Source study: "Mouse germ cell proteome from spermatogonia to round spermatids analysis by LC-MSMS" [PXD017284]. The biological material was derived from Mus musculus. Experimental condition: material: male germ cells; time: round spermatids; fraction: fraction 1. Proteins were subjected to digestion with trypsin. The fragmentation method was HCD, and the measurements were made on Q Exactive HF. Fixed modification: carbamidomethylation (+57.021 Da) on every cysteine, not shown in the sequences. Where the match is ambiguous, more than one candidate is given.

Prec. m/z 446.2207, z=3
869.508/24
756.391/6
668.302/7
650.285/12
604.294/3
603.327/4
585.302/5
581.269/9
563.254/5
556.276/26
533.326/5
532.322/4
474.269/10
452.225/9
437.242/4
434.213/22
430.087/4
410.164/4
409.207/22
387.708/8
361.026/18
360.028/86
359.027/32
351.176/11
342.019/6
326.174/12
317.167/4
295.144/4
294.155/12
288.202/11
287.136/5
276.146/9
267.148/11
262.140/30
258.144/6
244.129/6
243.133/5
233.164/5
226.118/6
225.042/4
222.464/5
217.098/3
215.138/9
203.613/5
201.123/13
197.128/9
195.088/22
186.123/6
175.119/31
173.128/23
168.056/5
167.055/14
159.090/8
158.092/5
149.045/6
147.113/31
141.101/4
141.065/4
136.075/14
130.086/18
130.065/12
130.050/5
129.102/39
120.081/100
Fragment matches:
147.113 → y1
262.140 → y2
409.207 → y3
556.276 → y4
756.391 → y6
195.088 → b2
294.155 → b3
351.176 → b4
452.225 → b5
581.269 → b6
668.302 → b7
129.102 → y1-H2O
130.086 → y1-NH3
244.129 → y2-H2O
326.174 → y5-H2O++
276.146 → b3-H2O
434.213 → b5-H2O
563.254 → b6-H2O
650.285 → b7-H2O
173.128 → int. SL-CO
201.123 → int. SL
258.144 → int. VGT
267.148 → int. FF-CO
295.144 → int. FF
120.081 → immonium F
Top hit: HGVGTESLFFDK 99%
Mods: none
Matched intensity: 54%
Backbone bonds with an ion: 10 of 11
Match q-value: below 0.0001
Organism: Mus musculus
Neutral mass: 1335.640 Da
Residues whose order the peaks leave open: H1-G2